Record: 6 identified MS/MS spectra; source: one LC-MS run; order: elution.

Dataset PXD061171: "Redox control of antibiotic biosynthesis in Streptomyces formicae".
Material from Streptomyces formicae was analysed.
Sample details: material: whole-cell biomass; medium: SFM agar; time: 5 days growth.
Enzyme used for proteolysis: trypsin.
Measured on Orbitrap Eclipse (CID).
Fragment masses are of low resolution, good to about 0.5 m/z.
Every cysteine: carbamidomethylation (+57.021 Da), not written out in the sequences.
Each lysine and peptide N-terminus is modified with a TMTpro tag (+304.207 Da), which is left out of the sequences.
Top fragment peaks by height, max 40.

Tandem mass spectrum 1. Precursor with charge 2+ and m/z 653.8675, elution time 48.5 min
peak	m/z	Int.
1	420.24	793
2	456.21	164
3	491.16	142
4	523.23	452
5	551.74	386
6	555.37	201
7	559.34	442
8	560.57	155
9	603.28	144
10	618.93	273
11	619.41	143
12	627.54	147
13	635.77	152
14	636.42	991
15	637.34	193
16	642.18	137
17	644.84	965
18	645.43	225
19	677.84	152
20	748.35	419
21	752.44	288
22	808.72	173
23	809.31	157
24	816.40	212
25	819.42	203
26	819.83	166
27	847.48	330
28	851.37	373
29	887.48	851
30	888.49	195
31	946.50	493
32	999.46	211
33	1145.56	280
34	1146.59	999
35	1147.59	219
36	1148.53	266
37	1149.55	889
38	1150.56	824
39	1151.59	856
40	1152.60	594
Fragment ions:
559.34	y5
816.40	y8 +GAE
887.48	y9 +A
420.24	b1 +D
491.16	b2 +A
619.41	b4 +GA
748.35	b5 +E
847.48	b6 +V
946.50	b7 +V
819.42	a6
644.84	precursor-H2O++
888.49	y9 iso1
Match: DAGAEVVSVR
Match probability: 0.99
Chemical formula: C49[13C]7H96N14[15N]2O19
Monoisotopic mass: 1305.7213 Da
Explained intensity: 34%
Organism: Streptomyces formicae

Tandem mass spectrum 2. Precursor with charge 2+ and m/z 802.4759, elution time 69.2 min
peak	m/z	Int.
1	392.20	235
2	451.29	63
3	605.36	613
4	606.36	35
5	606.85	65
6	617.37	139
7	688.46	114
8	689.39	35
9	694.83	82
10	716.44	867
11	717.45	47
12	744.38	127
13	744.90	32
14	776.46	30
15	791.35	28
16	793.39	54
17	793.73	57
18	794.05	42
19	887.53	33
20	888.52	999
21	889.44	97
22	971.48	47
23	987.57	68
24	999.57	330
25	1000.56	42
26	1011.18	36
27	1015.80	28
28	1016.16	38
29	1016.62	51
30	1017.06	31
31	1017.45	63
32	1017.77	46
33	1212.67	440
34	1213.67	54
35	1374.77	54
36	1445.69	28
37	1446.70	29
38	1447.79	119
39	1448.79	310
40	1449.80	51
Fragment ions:
451.29	y1 +K
605.36	y3 +PG
791.35	y4 +W
888.52	y5 +P
987.57	y6 +V
1212.67	y8 +PQ
606.85	y8++
392.20	b1 +S
617.37	b3 +PQ
716.44	b4 +V
999.57	b6 +PW
688.46	a4
971.48	a6
793.39	precursor-H2O++
606.36	y3 iso1
717.45	b4 iso1
889.44	y5 iso1
1000.56	b6 iso1
1213.67	y8 iso1
Match: SPQVPWPGK
Match probability: 0.99
Chemical formula: C63[13C]14H120N14[15N]4O18
Monoisotopic mass: 1602.9379 Da
Explained intensity: 77%
Organism: Streptomyces formicae

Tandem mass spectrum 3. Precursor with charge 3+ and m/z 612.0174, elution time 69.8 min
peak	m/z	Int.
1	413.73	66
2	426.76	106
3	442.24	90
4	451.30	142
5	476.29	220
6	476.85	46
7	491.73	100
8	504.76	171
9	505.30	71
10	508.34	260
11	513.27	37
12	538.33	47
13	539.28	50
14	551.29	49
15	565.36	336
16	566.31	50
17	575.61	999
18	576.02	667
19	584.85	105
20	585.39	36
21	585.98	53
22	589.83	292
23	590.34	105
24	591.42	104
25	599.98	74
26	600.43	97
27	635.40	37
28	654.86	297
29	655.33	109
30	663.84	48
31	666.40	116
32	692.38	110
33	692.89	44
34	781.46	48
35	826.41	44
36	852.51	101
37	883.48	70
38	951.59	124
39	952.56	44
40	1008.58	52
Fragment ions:
451.30	y1 +K
508.34	y2 +G
565.36	y3 +G
666.40	y4 +T
826.41	y5 +C
413.73	y5++
883.48	y6 +G
442.24	y6++
491.73	y7++ +V
781.46	b4
852.51	b5 +A
426.76	b5++
951.59	b6 +V
476.29	b6++
1008.58	b7 +G
504.76	b7++
584.85	b8++ +C
635.40	b9++ +T
663.84	b10++ +G
692.38	b11++ +G
576.02	b8-H2O++
654.86	b10-H2O++
539.28	a2
566.31	y3 iso1
952.56	b6 iso1
Match: YVTIAVGCTGGK
Match probability: 0.99
Chemical formula: C69[13C]14H138N16[15N]4O23S
Monoisotopic mass: 1833.0316 Da
Explained intensity: 61%

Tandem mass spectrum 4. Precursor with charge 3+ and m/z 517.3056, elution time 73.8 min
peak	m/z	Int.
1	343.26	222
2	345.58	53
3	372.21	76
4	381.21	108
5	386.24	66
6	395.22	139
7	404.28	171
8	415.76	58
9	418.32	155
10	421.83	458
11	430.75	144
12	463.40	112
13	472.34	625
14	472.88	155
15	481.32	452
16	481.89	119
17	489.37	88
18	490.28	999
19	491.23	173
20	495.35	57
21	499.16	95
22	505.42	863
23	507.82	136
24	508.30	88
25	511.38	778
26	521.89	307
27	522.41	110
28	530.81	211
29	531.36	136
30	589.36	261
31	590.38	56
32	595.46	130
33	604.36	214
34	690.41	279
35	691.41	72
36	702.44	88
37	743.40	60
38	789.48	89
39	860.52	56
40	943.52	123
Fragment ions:
343.26	y3 +PAR
490.28	y4 +F
589.36	y5 +V
690.41	y6 +T
345.58	y6++
381.21	y7++ +A
481.89	y10++ +GGS
418.32	b1 +I
531.36	b2 +L
702.44	b5 +GGG
789.48	b6 +S
395.22	b6++
860.52	b7 +A
430.75	b7++
481.32	b8++ +T
530.81	b9++ +V
604.36	b10++ +F
743.40	y7-H2O
372.21	y7-H2O++
415.76	y8-H2O++
386.24	b6-H2O++
421.83	b7-H2O++
943.52	b8-H2O
521.89	b9-H2O++
595.46	b10-H2O++
472.34	b8-H2O++ or y4-H2O
511.38	precursor-H2O+++
491.23	y4 iso1
590.38	y5 iso1
691.41	y6 iso1
Match: ILGGGSATVFPAR
Match probability: 0.99
Chemical formula: C64[13C]7H117N17[15N]2O19
Monoisotopic mass: 1548.8949 Da
Explained intensity: 78%
Organism: Streptomyces formicae

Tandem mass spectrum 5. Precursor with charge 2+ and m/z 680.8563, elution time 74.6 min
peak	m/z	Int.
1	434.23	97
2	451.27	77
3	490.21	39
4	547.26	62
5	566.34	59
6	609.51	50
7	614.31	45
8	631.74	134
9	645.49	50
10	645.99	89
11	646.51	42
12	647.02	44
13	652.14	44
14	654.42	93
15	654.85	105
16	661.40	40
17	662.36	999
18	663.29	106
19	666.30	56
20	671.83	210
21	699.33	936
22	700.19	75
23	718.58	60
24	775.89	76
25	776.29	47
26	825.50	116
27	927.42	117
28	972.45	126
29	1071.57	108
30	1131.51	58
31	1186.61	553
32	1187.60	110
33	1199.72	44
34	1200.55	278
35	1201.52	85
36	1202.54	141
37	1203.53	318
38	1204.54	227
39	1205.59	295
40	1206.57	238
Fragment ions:
699.33	y5
927.42	y7 +LD
434.23	b1 +E
547.26	b2 +L
662.36	b3 +D
825.50	b4 +Y
972.45	b5 +F
1071.57	b6 +V
1186.61	b7 +D
671.83	precursor-H2O++
663.29	b3 iso1
700.19	y5 iso1
1187.60	b7 iso1
Match: ELDYFVDR
Match probability: 0.99
Chemical formula: C56[13C]7H94N12[15N]2O19
Monoisotopic mass: 1359.6995 Da
Explained intensity: 56%
Organism: Streptomyces formicae

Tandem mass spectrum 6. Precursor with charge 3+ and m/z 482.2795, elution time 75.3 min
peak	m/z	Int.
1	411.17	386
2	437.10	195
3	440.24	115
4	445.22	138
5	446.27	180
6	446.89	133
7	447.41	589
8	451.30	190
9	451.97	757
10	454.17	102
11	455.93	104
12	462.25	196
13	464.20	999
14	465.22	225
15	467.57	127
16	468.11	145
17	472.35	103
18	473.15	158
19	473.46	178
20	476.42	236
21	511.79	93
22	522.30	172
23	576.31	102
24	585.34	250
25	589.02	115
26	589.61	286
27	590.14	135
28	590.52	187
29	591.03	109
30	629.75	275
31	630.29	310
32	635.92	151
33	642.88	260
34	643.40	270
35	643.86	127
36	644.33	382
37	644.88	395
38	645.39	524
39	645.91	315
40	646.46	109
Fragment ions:
522.30	y4
462.25	b5++
511.79	b6++ +V
585.34	b7++ +F
635.92	b8++ +T
Match: RSVFEVFTR
Match probability: 0.95
Chemical formula: C60[13C]7H106N16[15N]2O17
Monoisotopic mass: 1443.8159 Da
Explained intensity: 9%
Organism: Streptomyces formicae